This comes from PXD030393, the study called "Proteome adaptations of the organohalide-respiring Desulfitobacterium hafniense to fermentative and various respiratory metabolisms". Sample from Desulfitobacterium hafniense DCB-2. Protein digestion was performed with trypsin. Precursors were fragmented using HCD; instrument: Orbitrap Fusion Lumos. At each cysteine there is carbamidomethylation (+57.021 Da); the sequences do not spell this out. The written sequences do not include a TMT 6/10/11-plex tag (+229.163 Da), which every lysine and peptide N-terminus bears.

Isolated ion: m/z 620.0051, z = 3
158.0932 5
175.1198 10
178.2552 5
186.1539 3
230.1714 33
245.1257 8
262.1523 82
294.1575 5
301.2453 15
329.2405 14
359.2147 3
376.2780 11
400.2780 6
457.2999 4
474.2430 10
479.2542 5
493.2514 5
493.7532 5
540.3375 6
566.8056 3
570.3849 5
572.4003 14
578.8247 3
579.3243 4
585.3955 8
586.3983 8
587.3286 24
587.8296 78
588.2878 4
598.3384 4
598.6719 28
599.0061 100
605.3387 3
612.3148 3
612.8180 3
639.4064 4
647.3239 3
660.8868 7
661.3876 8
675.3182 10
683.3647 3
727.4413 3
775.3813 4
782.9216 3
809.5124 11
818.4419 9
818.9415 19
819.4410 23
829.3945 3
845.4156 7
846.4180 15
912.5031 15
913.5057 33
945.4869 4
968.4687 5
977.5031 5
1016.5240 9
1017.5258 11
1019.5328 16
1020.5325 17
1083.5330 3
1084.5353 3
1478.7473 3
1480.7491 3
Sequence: EDNSPGRPGM[Oxidation]PVK
Est. probability: 0.90
Other possibilities: n/a
Modified residues: oxidation on M10 | Formula: C73[13C]8H134N20[15N]2O25S | Error: +6.2 ppm | Matched intensity: 19% | Protein: 4Fe-4S ferredoxin iron-sulfur binding domain-containing protein (Dhaf_4394, B8FVJ7) | Residues: 284-296 | Measured neutral mass: 1856.993 Da
Fragment annotation: 376.28 is y1; 572.40 is y3; 359.21 is b1; 474.24 is b2; 588.29 is b3; 675.32 is b4; 829.39 is b6; 493.25 is b7++; 809.51 is y6-CH4SO; 968.47 is b7-NH3; 647.32 is a4; 598.67 is precursor-CH4SO+++; 230.17 is intact tag; 493.75 is b7++ isotope